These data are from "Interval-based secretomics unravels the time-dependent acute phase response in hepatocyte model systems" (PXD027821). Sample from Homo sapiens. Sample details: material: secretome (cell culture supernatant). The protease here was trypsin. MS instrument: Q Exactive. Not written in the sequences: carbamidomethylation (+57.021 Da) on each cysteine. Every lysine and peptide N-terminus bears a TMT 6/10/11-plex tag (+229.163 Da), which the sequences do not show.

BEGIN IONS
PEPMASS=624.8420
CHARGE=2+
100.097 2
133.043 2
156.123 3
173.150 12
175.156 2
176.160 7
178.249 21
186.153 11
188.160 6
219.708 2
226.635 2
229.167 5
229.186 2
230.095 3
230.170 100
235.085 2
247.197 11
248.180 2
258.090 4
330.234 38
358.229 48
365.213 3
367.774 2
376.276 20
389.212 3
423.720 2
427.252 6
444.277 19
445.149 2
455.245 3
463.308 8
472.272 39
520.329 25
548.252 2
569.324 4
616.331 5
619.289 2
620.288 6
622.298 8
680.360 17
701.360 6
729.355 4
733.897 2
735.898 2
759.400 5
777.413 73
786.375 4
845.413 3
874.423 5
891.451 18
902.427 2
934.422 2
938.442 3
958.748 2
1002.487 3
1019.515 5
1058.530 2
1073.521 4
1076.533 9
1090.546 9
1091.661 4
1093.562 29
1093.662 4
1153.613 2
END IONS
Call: QNPCGSK [99%]
Modified residues: only the fixed ones
Bond coverage: 6 of 6
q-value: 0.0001
Protein: Cyclin-dependent kinase inhibitor 1 (CDKN1A, P38936)
Residues: 10-16
Protein's organism: Homo sapiens
Neutral mass: 1247.669 Da
Interpreted peaks:
- 230.170: cleaved tag
- 777.413: y5
- 358.229: b1
- 472.272: b2
- 330.234: a1
- 520.329: y3
- 376.276: y1
- 444.277: a2
- 891.451: y6
- 680.360: y4
- 463.308: y2
- 701.360: a4
- 874.423: y6-17
- 759.400: y5-18
- 616.331: precursor-17^2
- 729.355: b4
- 258.090: internal-PC
- 786.375: b5
- 569.324: b3
- 455.245: b2-17
- 389.212: y5^2
- 230.095: internal-PC-28
- 133.043: immonium C(cam)